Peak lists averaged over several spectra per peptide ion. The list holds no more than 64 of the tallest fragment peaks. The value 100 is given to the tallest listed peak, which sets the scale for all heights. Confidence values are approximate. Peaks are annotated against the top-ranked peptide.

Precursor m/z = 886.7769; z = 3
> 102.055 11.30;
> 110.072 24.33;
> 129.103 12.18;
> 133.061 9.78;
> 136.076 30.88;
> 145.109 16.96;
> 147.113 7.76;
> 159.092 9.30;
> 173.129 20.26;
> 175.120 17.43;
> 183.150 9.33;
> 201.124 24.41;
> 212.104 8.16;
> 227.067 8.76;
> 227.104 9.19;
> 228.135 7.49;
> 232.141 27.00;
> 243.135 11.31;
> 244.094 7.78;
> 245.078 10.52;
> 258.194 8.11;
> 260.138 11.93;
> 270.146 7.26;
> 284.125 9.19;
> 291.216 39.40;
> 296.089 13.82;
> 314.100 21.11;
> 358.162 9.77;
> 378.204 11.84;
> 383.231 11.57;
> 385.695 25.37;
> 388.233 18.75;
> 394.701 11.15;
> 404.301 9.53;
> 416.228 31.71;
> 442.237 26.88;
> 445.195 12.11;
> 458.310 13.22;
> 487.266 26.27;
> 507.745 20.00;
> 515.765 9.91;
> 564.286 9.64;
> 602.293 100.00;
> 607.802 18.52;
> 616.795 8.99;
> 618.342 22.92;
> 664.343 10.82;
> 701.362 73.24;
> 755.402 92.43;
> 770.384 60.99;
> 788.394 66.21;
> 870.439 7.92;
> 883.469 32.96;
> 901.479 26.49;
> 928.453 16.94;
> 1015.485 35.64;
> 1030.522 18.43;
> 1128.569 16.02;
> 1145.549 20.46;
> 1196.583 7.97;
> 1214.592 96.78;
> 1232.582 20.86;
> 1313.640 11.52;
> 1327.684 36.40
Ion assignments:
175.120: y1
232.141: y2
458.310: y4
618.342: y5
755.402: y6
378.204: y6^2
507.745: y9^2
564.286: y10^2
1214.592: y11
607.802: y11^2
1327.684: y12
664.343: y12^2
260.138: b1
416.228: b3
487.266: b4
602.293: b5
701.362: b6
788.394: b7
901.479: b8
1030.522: b9
1145.549: b10
1232.582: b11
1196.583: y11-H2O
770.384: b7-H2O
883.469: b8-H2O
1313.640: b12-H2O
388.233: a3
173.129: internal-SI-CO
201.124: internal-SI
227.067: internal-ED-H2O
228.135: internal-GVA
243.135: internal-IE
245.078: internal-ED
358.162: internal-IED
445.195: internal-SIED
102.055: imm(E)
110.072: imm(H)
145.109: tag ion
First choice: (itraq4)-DGVADVSIEDSVISLSGDHC(cam)IIGR
Est. probability: 99%
Modified residues: an iTRAQ 4-plex tag on the N-terminus and carbamidomethylation on C20
Formula: C108[13C]3H184N31[15N]O41S
Bond coverage: 19 of 23
Residues whose order the peaks leave open: G2-V3, S16-D18

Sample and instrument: The sample analysed here came from Plasmodium falciparum. MS2 fragmentation method: HCD.